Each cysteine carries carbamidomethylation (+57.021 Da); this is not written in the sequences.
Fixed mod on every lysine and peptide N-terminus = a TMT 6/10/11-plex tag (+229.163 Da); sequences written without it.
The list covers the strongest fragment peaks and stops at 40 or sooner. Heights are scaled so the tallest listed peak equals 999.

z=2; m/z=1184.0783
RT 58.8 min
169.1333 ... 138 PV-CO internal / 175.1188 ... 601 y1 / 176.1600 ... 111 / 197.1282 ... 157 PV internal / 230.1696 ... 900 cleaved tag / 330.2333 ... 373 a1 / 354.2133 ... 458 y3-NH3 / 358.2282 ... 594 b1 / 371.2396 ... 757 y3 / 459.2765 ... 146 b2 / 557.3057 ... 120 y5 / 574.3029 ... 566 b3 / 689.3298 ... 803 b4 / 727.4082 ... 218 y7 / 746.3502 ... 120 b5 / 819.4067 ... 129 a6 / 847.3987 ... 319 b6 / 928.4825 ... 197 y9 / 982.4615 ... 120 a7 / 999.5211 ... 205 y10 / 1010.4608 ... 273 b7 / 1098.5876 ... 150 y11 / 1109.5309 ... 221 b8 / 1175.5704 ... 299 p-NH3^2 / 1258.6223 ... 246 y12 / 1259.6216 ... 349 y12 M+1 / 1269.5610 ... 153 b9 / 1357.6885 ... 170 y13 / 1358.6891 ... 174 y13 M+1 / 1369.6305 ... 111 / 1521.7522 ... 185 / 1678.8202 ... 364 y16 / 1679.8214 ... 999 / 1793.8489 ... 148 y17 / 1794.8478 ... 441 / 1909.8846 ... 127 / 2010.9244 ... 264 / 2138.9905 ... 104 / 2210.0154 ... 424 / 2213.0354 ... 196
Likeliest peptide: QTDDGTYVCVASNGLGEPVR
Probability: 99%
Runners-up: none
Precursor error: +1.9 ppm | Share of listed intensity explained: 76% | Backbone bonds with an ion: 15 of 19 | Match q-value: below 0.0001

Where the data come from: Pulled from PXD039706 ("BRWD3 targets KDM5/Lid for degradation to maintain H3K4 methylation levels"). In terms of species, the sample is from Drosophila melanogaster. The sample: material: embryos; time: 18-24 h after egg laying; extract: anti-HA immunoprecipitation; mixed conditions: BRWD3-HA IP and Oregon-R control IP, 3 replicates each. Proteolytic enzyme: trypsin. Run on Orbitrap Fusion, fragmented with HCD.